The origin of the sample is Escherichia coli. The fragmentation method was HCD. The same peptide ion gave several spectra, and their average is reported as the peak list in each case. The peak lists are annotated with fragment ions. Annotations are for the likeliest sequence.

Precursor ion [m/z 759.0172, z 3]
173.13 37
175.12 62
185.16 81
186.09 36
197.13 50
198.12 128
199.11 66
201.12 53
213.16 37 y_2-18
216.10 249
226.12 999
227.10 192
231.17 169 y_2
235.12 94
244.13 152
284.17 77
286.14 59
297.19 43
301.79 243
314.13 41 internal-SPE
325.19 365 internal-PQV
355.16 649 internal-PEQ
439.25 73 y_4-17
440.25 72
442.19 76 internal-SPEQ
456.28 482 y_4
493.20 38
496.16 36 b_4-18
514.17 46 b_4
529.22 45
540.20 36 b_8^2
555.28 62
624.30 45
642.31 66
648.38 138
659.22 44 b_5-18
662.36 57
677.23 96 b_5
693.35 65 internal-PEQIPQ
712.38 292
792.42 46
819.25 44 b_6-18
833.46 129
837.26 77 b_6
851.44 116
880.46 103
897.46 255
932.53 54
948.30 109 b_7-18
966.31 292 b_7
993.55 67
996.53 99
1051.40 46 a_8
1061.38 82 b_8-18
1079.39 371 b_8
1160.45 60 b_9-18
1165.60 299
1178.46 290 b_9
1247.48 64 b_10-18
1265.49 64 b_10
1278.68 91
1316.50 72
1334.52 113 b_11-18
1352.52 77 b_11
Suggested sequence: EC(cam)SHYC(cam)ELVSSPEQIPQVL (very strong)
Modified residues: carbamidomethylation on C2 and carbamidomethylation on C6; Monoisotopic mass: 2274.0297 Da; Intensity explained: 45%; Cleavages seen: 10 of 18; Order not fixed by the main ion series: E1-H4, P12-I15, P16-Q17, V18-L19